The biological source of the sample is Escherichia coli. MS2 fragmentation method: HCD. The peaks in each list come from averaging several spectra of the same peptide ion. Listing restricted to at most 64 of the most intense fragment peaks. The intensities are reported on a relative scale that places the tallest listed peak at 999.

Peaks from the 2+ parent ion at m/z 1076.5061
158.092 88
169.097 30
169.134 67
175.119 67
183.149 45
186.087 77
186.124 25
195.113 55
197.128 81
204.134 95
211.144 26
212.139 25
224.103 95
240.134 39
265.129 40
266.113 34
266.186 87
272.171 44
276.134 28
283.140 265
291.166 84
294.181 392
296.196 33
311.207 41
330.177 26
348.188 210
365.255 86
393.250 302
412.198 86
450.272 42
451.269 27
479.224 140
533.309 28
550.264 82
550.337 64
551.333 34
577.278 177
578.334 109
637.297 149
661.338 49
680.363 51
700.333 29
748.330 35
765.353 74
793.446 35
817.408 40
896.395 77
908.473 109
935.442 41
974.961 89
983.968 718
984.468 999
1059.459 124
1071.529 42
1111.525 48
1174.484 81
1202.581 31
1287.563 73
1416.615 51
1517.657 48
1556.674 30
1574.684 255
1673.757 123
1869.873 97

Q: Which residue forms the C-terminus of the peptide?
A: K (lysine).

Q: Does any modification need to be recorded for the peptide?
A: No reportable modification.

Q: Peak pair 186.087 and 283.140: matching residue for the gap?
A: Between the peaks lies a gap of 97.053, matching proline (P), for which the residue mass is 97.053.

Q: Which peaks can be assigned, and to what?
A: 158.092 is a2; 169.097 is int. AP; 169.134 is int. PV-28; 186.087 is b2; 186.124 is y2-18; 195.113 is int. PP; 197.128 is int. PV; 204.134 is y2; 265.129 is b3-18; 266.113 is b3-17; 283.140 is b3; 291.166 is y3; 294.181 is int. PPV; 296.196 is int. PVV; 330.177 is y4-18; 348.188 is y4; 393.250 is int. PPVV; 450.272 is int. PPVVG; 451.269 is int. PPVVG M+1; 479.224 is y5; 550.264 is y6; 550.337 is a6; 551.333 is a6 M+1; 578.334 is b6; 637.297 is y7; 748.330 is y8-17; 765.353 is y8; 896.395 is y9; 935.442 is y18^2+; 974.961 is y19-18^2+; 983.968 is y19^2+; 984.468 is y19^2+ M+1; 1059.459 is y10; 1174.484 is y11; 1287.563 is y12; 1416.615 is y13; 1517.657 is y14; 1556.674 is y15-18; 1574.684 is y15; 1869.873 is y18

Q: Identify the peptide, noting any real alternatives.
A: NAPPVVGTELDYMQSAMGSGK
P(correct): 0.99

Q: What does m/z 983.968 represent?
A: Peak at m/z 983.968, assigned y19^2+: the last 19 residues (PPVVGTELDYMQSAMGSGK), charge 2+.

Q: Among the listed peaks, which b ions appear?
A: b2, b3 and b6.

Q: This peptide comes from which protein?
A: dTDP-4-amino-4,6-dideoxygalactose transaminase (wecE, P27833), residues 5 to 25.

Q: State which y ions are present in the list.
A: y2, y3, y4, y5, y6, y7, y8, y9, y10, y11, y12, y13, y14, y15, y18 and y19.